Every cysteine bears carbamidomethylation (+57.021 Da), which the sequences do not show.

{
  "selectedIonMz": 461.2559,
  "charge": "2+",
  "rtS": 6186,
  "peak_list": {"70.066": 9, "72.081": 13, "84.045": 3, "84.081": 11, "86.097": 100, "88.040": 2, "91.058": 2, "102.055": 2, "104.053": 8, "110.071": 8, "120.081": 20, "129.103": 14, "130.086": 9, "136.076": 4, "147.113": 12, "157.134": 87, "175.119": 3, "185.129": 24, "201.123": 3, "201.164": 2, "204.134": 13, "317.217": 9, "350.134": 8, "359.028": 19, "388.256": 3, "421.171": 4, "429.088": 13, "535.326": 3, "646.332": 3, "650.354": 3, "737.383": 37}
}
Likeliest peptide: ALSDFALGK
P(correct): 99%
Elemental formula: C42H68N10O13 | Calculated mass: 920.4967 Da | Precursor mass error: +0.6 ppm | Cleavages seen: 7 of 8 | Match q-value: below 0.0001 | From protein: CBS domain-containing protein (THAPSDRAFT_268840, B8C203) | Position in protein: 177-185
What each peak is:
- immonium K-17, 84.08
- immonium L/I, 86.10
- immonium D, 88.04
- immonium F, 120.08
- y1-18, 129.10
- y1-17, 130.09
- y1, 147.11
- a2, 157.13
- b2, 185.13
- LS internal, 201.12
- y2, 204.13
- y3, 317.22
- SDF internal, 350.13
- y4, 388.26
- SDFA internal, 421.17
- y5, 535.33
- y6, 650.35
- y7, 737.38

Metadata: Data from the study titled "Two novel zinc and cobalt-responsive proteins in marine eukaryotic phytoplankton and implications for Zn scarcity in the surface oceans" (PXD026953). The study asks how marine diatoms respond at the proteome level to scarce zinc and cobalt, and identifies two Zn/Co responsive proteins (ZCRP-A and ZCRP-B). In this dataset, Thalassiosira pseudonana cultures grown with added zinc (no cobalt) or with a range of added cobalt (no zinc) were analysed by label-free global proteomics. Sample details: organism: Thalassiosira pseudonana; strain: CCMP1335; material: whole cells; treatment: zinc added (no cobalt); time: log phase; medium: EDTA-buffered trace metal seawater medium. Protease for the digest: trypsin. MS instrument: Q Exactive.